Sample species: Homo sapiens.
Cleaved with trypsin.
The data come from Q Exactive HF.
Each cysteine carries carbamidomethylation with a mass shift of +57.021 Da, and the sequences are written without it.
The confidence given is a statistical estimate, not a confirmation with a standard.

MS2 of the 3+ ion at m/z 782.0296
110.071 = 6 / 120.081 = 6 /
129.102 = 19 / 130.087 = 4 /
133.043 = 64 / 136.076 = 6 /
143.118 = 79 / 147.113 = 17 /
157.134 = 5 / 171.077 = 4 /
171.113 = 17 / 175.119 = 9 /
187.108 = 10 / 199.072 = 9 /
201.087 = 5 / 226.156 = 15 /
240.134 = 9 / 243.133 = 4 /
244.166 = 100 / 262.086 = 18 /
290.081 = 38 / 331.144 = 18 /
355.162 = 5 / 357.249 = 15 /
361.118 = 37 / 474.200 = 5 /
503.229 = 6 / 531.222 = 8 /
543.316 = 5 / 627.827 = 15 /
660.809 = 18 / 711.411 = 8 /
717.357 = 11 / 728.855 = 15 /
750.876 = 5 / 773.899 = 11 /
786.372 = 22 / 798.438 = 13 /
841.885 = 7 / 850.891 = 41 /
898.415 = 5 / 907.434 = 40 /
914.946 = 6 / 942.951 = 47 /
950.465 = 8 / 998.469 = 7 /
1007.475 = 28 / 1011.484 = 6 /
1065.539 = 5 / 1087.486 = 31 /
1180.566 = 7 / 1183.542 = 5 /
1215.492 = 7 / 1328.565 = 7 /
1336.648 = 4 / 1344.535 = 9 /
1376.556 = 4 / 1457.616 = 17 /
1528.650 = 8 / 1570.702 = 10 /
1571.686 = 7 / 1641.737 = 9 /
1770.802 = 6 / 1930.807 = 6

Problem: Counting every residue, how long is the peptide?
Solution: 22 amino acid residues.

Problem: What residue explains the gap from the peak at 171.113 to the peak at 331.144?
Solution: Delta = 160.031; match: cysteine (C) with carbamidomethylation (residue mass 160.031).

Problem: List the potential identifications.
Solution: {"GICEALEDSDGRQDSPAGELPK": "99%"}

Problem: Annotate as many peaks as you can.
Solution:
ion	m/z
y_1-H2O	129.102
y_1-NH3	130.087
imm(C(cam))	133.043
a_2	143.118
y_1	147.113
b_2	171.113
int EA	201.087
y_2-H2O	226.156
int LE	243.133
y_2	244.166
int CE-CO	262.086
int CE	290.081
b_3	331.144
int PAGE	355.162
y_3	357.249
int CEA	361.118
int ICEA	474.200
a_5	503.229
b_5	531.222
y_5	543.316
y_12^2+	627.827
y_7	711.411
y_14^2+	728.855
y_15^2+	786.372
y_8	798.438
y_16-H2O^2+	841.885
y_16^2+	850.891
y_17^2+	907.434
y_18^2+	942.951
y_19-H2O^2+	998.469
y_19^2+	1007.475
y_20^2+	1087.486
b_14-H2O	1528.650